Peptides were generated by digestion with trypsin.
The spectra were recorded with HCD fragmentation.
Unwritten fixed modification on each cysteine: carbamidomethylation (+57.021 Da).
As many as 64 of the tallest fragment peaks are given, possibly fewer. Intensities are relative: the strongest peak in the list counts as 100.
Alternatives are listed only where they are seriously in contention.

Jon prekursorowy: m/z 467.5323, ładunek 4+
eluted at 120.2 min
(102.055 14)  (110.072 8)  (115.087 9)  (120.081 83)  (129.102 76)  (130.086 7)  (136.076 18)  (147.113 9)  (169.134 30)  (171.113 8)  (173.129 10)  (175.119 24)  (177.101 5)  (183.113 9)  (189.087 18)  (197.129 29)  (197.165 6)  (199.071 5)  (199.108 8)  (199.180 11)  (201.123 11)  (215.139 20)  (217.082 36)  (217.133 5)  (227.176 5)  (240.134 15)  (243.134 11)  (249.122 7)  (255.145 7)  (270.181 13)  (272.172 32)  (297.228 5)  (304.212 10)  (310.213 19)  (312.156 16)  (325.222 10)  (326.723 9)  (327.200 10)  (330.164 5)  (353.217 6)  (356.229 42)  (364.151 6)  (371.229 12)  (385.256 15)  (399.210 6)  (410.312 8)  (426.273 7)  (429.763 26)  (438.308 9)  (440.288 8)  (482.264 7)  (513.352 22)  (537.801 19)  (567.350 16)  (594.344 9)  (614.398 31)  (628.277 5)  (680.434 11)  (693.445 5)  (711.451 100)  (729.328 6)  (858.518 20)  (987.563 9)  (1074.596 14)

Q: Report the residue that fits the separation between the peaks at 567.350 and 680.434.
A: The peaks are 113.084 apart, matching leucine or isoleucine (L/I) with residue mass 113.084.

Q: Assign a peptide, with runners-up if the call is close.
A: LEKPVLLSEFPTKIPR
P(correct): 99%
Other possibilities: nothing close

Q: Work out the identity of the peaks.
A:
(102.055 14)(immonium E)  (110.072 8)(?)  (115.087 9)(?)  (120.081 83)(immonium F)  (129.102 76)(?)  (130.086 7)(?)  (136.076 18)(?)  (147.113 9)(?)  (169.134 30)(int. PV-CO)  (171.113 8)(int. PT-CO)  (173.129 10)(int. LS-CO)  (175.119 24)(y1)  (177.101 5)(?)  (183.113 9)(int. LS-H2O)  (189.087 18)(int. SE-CO)  (197.129 29)(int. PV)  (197.165 6)(?)  (199.071 5)(int. SE-H2O)  (199.108 8)(int. PT)  (199.180 11)(int. LL-CO)  (201.123 11)(int. LS)  (215.139 20)(a2)  (217.082 36)(int. SE)  (217.133 5)(?)  (227.176 5)(int. LL)  (240.134 15)(?)  (243.134 11)(b2)  (249.122 7)(?)  (255.145 7)(y2-NH3)  (270.181 13)(?)  (272.172 32)(y2)  (297.228 5)(?)  (304.212 10)(?)  (310.213 19)(int. PVL)  (312.156 16)(int. LSE-H2O)  (325.222 10)(int. KPV)  (326.723 9)(?)  (327.200 10)(int. PTK)  (330.164 5)(int. LSE)  (353.217 6)(b3-H2O)  (356.229 42)(y6^2+)  (364.151 6)(int. SEF)  (371.229 12)(b3)  (385.256 15)(y3)  (399.210 6)(?)  (410.312 8)(?)  (426.273 7)(?)  (429.763 26)(y7^2+)  (438.308 9)(int. KPVL)  (440.288 8)(int. PTKI)  (482.264 7)(?)  (513.352 22)(y4)  (537.801 19)(y9^2+)  (567.350 16)(b5)  (594.344 9)(y10^2+)  (614.398 31)(y5)  (628.277 5)(?)  (680.434 11)(b6)  (693.445 5)(y6-H2O)  (711.451 100)(y6)  (729.328 6)(?)  (858.518 20)(y7)  (987.563 9)(y8)  (1074.596 14)(y9)

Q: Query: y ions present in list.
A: y1, y2, y3, y4, y5, y6, y7, y8, y9 and y10.

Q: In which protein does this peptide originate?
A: Protein phosphatase 1 regulatory inhibitor subunit 16B (PPP1R16B, Q96T49), residues 402 to 417.